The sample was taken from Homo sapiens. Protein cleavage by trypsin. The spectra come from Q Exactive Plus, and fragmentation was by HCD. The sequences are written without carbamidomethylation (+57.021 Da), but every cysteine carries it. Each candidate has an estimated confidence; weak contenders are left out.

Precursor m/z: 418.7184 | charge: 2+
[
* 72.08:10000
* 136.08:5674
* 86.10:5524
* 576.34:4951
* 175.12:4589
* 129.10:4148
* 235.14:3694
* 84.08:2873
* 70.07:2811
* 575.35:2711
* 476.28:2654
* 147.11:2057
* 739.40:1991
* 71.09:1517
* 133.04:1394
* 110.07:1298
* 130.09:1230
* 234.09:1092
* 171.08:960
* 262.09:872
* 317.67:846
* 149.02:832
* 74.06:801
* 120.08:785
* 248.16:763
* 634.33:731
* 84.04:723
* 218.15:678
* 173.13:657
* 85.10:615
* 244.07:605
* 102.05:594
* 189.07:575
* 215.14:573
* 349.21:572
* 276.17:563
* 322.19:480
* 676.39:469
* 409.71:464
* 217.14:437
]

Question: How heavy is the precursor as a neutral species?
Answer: M = (m/z − 1.00728) × 2 = 835.422 Da.

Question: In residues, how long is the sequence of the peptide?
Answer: The peptide has 7 residues.

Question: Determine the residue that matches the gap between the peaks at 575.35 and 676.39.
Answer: Delta = 101.04; match: threonine (T) (residue mass 101.05).

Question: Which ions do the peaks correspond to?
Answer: 175.12 [y(1) +R], 276.17 [y(2) +T], 476.28 [y(4) +SL], 575.35 [y(5) +V], 676.39 [y(6) +T], 262.09 [b(2) +CT], 244.07 [b(2)-H2O], 133.04 [a(1)], 234.09 [a(2)], 409.71 [precursor-H2O^2], 215.14 [int LT], 72.08 [imm V], 74.06 [imm T], 86.10 [imm L/I]

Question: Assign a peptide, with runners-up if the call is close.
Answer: {"CTVSLTR": 0.99}

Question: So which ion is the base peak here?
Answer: The ion at m/z 72.08 is imm V, corresponding to the immonium ion of valine.

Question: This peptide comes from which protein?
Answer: SPATS2-like protein (SPATS2L, Q9NUQ6), residues 231 to 237.

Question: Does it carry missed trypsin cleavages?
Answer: Missed sites: 0.

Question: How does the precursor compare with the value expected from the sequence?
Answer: The m/z calculates to 418.7184, so the error is +0.1 ppm.